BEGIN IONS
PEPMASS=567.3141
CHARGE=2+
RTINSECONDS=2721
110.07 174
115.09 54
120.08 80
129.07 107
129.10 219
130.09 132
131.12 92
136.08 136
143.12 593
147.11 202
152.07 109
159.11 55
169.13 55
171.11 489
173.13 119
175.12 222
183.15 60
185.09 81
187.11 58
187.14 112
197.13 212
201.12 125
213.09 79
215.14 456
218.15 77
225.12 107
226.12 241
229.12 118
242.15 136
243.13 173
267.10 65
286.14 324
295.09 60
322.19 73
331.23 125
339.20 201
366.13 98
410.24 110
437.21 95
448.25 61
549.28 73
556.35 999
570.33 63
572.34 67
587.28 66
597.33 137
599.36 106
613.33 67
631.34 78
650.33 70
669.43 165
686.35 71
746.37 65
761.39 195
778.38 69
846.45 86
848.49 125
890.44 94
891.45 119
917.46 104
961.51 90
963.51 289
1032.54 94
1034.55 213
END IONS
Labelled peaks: none
Best hit: no peptide assigned
Measured neutral mass: 1132.614 Da

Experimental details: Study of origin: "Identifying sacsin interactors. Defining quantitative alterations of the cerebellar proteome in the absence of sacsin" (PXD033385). Species listed for the study: Homo sapiens and Mus musculus. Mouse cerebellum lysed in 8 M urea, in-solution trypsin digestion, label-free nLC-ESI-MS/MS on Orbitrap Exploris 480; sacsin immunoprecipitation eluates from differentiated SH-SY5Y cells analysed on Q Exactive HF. Recorded for this sample: strain: C57BL/6; material: cerebellum; genotype: wild type; extract: whole tissue lysate (8 M urea); method: Orbitrap Exploris 480. Enzyme: trypsin. Acquired with HCD fragmentation.